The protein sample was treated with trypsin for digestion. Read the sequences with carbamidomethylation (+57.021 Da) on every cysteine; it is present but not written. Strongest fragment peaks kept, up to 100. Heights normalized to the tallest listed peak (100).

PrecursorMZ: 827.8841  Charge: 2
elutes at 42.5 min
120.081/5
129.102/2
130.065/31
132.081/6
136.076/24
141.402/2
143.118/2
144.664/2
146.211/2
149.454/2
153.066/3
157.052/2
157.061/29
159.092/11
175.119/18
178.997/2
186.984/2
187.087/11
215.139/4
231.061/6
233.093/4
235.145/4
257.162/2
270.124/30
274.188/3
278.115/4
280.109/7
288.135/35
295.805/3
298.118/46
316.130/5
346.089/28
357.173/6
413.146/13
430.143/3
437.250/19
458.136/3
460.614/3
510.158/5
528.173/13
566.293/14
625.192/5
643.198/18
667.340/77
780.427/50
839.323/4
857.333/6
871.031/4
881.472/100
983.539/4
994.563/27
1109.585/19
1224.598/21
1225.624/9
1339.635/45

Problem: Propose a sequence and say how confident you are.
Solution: EWDDDLTITEYVR (0.99)

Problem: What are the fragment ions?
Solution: y7 881.472; y5 667.340; y6 780.427; b2-H2O 298.118; y11 1339.635; a2 288.135; int(DDD) 346.089; y8 994.563; immonium Y 136.076; y10 1224.598; y3 437.250; y9 1109.585; b5-H2O 643.198; y1 175.119; y4 566.293; b3-H2O 413.146; b4-H2O 528.173; immonium W 159.092; int(DD) 231.061; b7-H2O 857.333; b2 316.130; int(LT) 215.139; y2 274.188; y2-NH3 257.162

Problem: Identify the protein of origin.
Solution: Elongation factor Ts (tsf, A0A496JL31, Helicobacter pylori), residues 320 to 332.

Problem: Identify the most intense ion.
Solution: The peak at m/z 881.472 comes from y7, that is, the last 7 residues (TITEYVR), charge 1+.